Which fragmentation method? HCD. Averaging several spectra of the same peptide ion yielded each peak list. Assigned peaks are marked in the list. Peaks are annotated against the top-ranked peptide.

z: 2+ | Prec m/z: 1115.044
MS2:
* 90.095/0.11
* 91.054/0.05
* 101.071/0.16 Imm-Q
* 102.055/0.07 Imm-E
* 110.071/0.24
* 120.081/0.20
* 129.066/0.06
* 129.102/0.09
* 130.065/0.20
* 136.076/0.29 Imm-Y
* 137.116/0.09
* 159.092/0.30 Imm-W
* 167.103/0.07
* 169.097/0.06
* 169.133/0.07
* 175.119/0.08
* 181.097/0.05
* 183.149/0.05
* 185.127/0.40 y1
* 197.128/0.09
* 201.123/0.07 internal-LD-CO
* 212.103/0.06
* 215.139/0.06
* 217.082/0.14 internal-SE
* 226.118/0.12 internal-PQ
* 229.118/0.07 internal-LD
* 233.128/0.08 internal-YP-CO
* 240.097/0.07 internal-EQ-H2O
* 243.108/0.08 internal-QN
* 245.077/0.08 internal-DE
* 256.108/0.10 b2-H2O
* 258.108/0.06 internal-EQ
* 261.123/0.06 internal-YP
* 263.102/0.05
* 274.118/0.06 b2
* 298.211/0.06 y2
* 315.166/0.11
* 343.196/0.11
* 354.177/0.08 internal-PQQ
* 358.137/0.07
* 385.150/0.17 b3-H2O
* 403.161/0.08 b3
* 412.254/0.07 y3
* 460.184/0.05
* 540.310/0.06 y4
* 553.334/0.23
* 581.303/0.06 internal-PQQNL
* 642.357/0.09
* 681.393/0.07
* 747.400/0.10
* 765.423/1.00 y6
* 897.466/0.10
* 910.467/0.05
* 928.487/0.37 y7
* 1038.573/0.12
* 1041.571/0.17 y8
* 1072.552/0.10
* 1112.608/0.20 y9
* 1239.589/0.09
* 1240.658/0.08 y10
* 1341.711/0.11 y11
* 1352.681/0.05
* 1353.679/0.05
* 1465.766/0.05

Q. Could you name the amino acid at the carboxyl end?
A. Arginine, written R.

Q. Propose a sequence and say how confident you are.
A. WSELDEQTQALYPQQNLR[Label:13C(6)15N(4)]
Probability: 0.99

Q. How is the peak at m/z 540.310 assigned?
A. The signal at m/z 540.310 corresponds to y4, namely the last 4 residues (QNLR), charge 1+.

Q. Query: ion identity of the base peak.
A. Ion y6 is the peak at m/z 765.423: the last 6 residues (PQQNLR), charge 1+.

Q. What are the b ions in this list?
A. b2 and b3.